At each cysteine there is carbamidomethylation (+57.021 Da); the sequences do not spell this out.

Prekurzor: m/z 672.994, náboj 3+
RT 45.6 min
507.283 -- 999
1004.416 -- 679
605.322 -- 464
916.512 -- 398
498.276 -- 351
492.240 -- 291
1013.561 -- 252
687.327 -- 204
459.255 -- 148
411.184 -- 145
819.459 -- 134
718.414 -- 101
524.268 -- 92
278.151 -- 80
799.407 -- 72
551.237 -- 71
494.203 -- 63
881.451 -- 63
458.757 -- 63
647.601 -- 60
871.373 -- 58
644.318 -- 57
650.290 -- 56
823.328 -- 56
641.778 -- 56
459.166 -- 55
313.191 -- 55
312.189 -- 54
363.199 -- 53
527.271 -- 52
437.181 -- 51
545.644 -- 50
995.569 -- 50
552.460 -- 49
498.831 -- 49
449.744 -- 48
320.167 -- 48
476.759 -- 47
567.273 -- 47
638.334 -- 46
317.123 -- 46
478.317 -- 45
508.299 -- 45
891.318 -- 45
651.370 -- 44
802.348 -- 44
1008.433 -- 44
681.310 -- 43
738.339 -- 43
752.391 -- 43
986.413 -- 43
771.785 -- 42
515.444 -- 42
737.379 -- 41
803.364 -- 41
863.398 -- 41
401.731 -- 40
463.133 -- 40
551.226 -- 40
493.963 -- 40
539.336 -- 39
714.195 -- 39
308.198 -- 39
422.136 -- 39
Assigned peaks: 507.283 (y9++), 1004.416 (b8), 605.322 (y5), 916.512 (y8), 498.276 (y9-H2O++), 492.240 (y4), 1013.561 (y9), 687.327 (b5), 411.184 (b3), 819.459 (y7), 718.414 (y6), 524.268 (b4), 551.237 (b9++), 458.757 (y8++), 871.373 (b7-H2O), 650.290 (b11++), 312.189 (internal PTL), 363.199 (y3), 651.370 (internal PPTLLE), 802.348 (b6), 986.413 (b8-H2O)
Possible peptides: {"LHCLYDSDPPTLLETSR": "firm, 99%"}
Protein match: Protein SAAL1 (SAAL1, Q96ER3); Order not fixed by the main ion series: L1-C3, S7-D8, T15-R17

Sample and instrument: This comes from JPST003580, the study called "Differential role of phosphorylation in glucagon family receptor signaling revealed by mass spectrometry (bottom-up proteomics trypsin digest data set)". The sample originates from Homo sapiens. Experimental condition: strain: FreeStyle 293-F; material: cells; treatment: glucagon (1-29); dose: 1 µM; time: 10 min. Digestion enzyme: trypsin.